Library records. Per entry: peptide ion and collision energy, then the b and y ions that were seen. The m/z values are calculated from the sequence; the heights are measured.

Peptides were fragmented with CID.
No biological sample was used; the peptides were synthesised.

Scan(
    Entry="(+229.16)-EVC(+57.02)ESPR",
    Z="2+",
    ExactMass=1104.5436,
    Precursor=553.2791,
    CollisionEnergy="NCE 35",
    masses=[175.119,272.172,324.642,359.213,374.176,458.281,488.246,618.312,648.277,747.354,834.386,931.439],
    heights=[90,120,30,859,10,130,30,110,80,999,480,80],
    ann=["y1","y2","y5^2+","b1","y6^2+","b2","y4","b3","y5","b4","b5","b6"]
)

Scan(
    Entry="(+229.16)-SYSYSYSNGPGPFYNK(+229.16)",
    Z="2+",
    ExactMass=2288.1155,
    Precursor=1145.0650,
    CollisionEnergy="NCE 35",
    masses=[376.276,480.266,490.319,567.298,611.825,653.382,655.341,730.361,736.872,780.388,800.450,817.393,897.503,905.436,954.525,980.456,986.968,1051.577,1067.488,1108.599,1181.531,1222.642,1238.553,1309.674,1335.605,1392.627,1472.737,1489.680,1559.769,1636.748,1722.833,1799.811,1809.865,1913.854,1972.928],
    heights=[170,200,340,270,10,340,40,360,10,10,100,490,490,20,240,440,10,999,480,969,629,330,699,539,50,220,190,10,250,90,100,100,110,100,50],
    ann=["y1","b2","y2","b3","y9^2+","y3","y10^2+","b4","y11^2+","y12^2+","y4","b5","y5","y14^2+","y6","b6","y15^2+","y7","b7","y8","b8","y9","b9","y10","b10","b11","y11","b12","y12","b13","y13","b14","y14","b15","y15"]
)

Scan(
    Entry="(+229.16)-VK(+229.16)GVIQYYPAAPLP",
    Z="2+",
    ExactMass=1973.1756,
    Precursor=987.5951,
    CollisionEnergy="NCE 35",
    masses=[326.207,397.245,565.334,623.900,705.431,728.398,753.958,789.476,824.995,842.586,873.521,930.063,955.670,1083.729,1246.792,1409.856,1577.946,1648.983],
    heights=[20,10,60,130,500,20,50,350,999,10,90,619,40,30,70,280,30,130],
    ann=["y3","y4","y6","b7^2+","b8^2+","y7","b9^2+","b10^2+","b11^2+","b4","b12^2+","b13^2+","b5","b6","b7","b8","b10","b11"]
)

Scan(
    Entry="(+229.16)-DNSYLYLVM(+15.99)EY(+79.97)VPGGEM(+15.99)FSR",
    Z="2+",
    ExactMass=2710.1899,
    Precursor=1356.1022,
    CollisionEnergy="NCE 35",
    masses=[409.219,459.240,546.272,556.255,619.749,684.271,685.297,709.335,742.319,757.788,799.340,822.419,896.393,945.396,985.483,995.461,1001.938,1083.470,1098.567,1126.986,1184.007,1197.635,1238.491,1344.671,1367.534,1473.713,1514.569,1613.638,1716.743,1726.722,1815.811,1889.785,1969.886],
    heights=[20,30,100,60,20,30,30,240,60,50,30,519,959,40,539,210,20,90,769,270,130,999,250,60,70,180,240,210,140,160,539,160,40],
    ann=["y3","b2","b3","y4","y10^2+","y11^2+","y5","b4","y6","y12^2+","y7","b5","y8","y15^2+","b6","y9","y16^2+","y17^2+","b7","y18^2+","y19^2+","b8","y10","b9","y11","b10","y12","y13","b11","y14","b12","y15","b14"]
)

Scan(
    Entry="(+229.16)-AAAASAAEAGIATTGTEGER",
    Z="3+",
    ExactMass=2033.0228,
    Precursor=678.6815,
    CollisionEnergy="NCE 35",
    masses=[304.162,361.183,372.244,443.282,490.226,514.319,546.270,581.789,591.273,601.351,646.310,648.295,672.388,717.347,743.425,749.342,760.863,831.900,850.390,867.419,872.468,921.427,943.505,1000.526,1034.511,1091.533,1113.610,1184.647],
    heights=[40,216,135,40,202,81,67,40,310,40,270,999,27,27,94,297,13,108,378,54,121,283,94,162,27,40,81,27],
    ann=["y2","y3","b2","b3","y4","b4","y11^2+","y12^2+","y5","b5","y13^2+","y6","b6","y15^2+","b7","y7","y16^2+","y18^2+","y8","y19^2+","b8","y9","b9","b10","y10","y11","b11","b12"]
)

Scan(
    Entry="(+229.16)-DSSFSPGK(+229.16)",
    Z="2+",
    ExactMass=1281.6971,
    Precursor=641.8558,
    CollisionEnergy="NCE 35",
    masses=[309.195,345.197,376.276,382.729,426.245,432.229,433.297,469.761,519.261,530.350,617.382,666.330,753.362,764.450,850.414,851.482,907.436,938.514],
    heights=[20,370,639,10,20,150,160,20,330,999,589,400,729,230,40,220,100,490],
    ann=["y4^2+","b1","y1","y5^2+","y6^2+","b2","y2","y7^2+","b3","y3","y4","b4","b5","y5","b6","y6","b7","y7"]
)

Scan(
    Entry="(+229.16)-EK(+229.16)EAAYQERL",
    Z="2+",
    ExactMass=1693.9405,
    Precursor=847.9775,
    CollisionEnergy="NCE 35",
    masses=[288.203,417.246,494.297,545.304,575.829,639.858,668.875,704.380,708.367,716.471,779.405,782.430,916.550,979.484,987.588,1150.651,1278.709,1336.742,1407.752],
    heights=[150,50,50,100,100,200,899,350,100,549,200,999,100,150,200,150,100,100,300],
    ann=["y2","y3","b5^2+","y4","b6^2+","b7^2+","y9^2+","b8^2+","y5","b2","y6","b9^2+","b4","y8","b5","b6","b7","y9","b8"]
)

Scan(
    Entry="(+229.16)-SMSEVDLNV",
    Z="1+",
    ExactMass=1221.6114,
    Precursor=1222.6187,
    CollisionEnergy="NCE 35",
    masses=[448.243,535.275,664.317,763.386,878.413,991.497,1105.540],
    heights=[30,50,220,210,999,440,500],
    ann=["b2","b3","b4","b5","b6","b7","b8"]
)

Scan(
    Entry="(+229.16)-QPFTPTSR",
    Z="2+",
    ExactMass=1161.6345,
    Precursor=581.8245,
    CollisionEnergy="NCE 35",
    masses=[175.119,230.629,358.229,403.214,455.282,460.251,561.299,602.350,703.398,708.367,805.420,901.498,988.530],
    heights=[40,180,589,20,10,60,110,50,240,20,999,40,70],
    ann=["y1","y4^2+","b1","y7^2+","b2","y4","y5","b3","b4","y6","y7","b6","b7"]
)

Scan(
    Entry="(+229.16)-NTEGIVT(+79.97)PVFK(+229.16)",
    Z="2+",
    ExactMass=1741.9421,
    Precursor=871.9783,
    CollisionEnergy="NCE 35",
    masses=[344.213,376.276,445.261,523.344,556.820,574.303,585.330,631.325,649.852,700.375,719.465,744.409,843.477,900.479,999.548,1024.491,1112.632,1169.653,1220.613,1367.681,1399.744],
    heights=[20,160,20,80,20,60,10,40,10,30,739,130,999,20,30,20,10,50,40,60,20],
    ann=["b1","y1","b2","y2","y7^2+","b3","y8^2+","b4","y9^2+","y10^2+","y4","b5","b6","y5","y6","b7","y7","y8","b9","b10","y10"]
)

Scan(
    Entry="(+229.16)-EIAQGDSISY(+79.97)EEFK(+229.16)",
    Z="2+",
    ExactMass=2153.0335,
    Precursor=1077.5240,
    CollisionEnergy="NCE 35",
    masses=[359.213,376.276,472.297,523.344,543.334,652.387,671.393,728.414,781.429,843.441,930.473,1024.459,1043.557,1111.491,1130.589,1224.575,1311.607,1373.619,1426.634,1483.656,1502.661,1631.704,1682.751,1778.772,1795.835],
    heights=[150,130,200,180,200,110,230,70,90,999,120,100,160,270,40,80,779,20,60,210,70,80,140,80,70],
    ann=["b1","y1","b2","y2","b3","y3","b4","b5","y4","b6","b7","y5","b8","y6","b9","y7","y8","b10","y9","y10","b11","b12","y12","b13","y13"]
)

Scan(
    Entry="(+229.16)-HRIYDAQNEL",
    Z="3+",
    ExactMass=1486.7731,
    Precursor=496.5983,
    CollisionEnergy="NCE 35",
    masses=[261.145,375.187,400.242,457.756,557.304,614.325,678.847],
    heights=[10,30,20,50,240,160,999],
    ann=["y2","y3","b4^2+","b5^2+","b7^2+","b8^2+","b9^2+"]
)

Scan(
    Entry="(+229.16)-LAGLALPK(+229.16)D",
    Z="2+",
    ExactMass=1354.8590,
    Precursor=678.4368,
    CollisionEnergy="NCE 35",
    masses=[343.254,386.742,414.291,471.313,471.795,491.303,507.313,584.397,588.355,611.918,655.434,701.440,768.518,772.477,865.571,885.561,942.582,1013.619],
    heights=[270,100,250,210,60,50,20,400,999,609,609,310,689,440,20,90,380,320],
    ann=["b1","y5^2+","b2","b3","y7^2+","y2","y8^2+","b4","y3","b8^2+","b5","y4","b6","y5","b7","y6","y7","y8"]
)